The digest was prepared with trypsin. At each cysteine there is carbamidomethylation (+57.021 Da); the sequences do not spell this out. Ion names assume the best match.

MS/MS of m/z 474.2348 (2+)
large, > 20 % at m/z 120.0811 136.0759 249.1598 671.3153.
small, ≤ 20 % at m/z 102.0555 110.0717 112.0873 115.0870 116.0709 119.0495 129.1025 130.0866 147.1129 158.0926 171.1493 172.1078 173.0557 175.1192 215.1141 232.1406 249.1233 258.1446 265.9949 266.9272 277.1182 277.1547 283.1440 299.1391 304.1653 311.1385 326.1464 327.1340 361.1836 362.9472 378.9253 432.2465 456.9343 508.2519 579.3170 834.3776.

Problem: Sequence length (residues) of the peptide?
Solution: The peptide has 7 residues.

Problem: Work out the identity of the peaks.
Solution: [(175.1192, "y1 +R"), (232.1406, "y2 +G"), (361.1836, "y3 +Q[Deamidated]"), (508.2519, "y4 +F"), (671.3153, "y5 +Y"), (834.3776, "y6 +Y"), (277.1547, "b2 +LY"), (158.0926, "y1-NH3"), (215.1141, "y2-NH3"), (249.1598, "a2"), (249.1233, "FQ[Deamidated]-CO internal"), (277.1182, "FQ[Deamidated] internal"), (283.1440, "YF-CO internal"), (299.1391, "YY-CO internal"), (311.1385, "YF internal"), (327.1340, "YY internal"), (112.0873, "R-NH3 immonium"), (120.0811, "F immonium"), (136.0759, "Y immonium")]

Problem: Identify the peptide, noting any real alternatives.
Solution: LYYFQ[Deamidated]GR, confident, 99%

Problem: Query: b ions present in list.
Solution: b2.

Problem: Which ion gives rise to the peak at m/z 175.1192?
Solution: The annotation at m/z 175.1192 is y1, which stands for the last residue (R), charge 1+.

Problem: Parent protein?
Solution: Glutathione S-transferase alpha-4 (Gsta4, P14942), residues 7 to 13; it is shared, with other genes numbering 1.

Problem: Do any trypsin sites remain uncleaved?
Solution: None present.